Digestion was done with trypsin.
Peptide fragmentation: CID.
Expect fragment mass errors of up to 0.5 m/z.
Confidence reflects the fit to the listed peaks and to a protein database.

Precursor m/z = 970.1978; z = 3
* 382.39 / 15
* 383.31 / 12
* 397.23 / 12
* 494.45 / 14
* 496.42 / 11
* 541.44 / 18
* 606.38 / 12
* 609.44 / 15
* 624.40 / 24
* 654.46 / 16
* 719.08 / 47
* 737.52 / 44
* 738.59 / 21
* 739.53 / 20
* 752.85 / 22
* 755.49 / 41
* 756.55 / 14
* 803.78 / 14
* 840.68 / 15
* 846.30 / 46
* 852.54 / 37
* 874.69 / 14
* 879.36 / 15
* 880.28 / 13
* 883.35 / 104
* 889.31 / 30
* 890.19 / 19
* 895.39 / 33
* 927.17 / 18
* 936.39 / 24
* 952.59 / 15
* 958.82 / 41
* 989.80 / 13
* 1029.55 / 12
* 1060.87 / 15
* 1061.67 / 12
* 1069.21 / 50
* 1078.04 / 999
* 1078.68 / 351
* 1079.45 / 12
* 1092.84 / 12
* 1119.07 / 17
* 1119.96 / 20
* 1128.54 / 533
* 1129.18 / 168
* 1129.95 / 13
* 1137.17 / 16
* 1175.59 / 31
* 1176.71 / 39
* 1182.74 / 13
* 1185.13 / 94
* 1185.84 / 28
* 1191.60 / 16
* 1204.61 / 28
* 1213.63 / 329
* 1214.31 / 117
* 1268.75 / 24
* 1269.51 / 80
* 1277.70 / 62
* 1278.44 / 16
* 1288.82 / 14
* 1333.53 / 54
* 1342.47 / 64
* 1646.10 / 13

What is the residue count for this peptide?
26 residues.

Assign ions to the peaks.
1175.59 (y10); 936.39 (y16^2); 1078.04 (y19^2); 719.08 (y19^3); 1128.54 (y20^2); 1185.13 (y21^2); 1213.63 (y22^2); 755.49 (b7); 852.54 (b8); 756.55 (b7 M+1)

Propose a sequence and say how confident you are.
LIEQGLTPEGLLNEILGEDHVQILEK[Label:13C(6)15N(2)]
Conf.: 0.99

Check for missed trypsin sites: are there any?
No, none.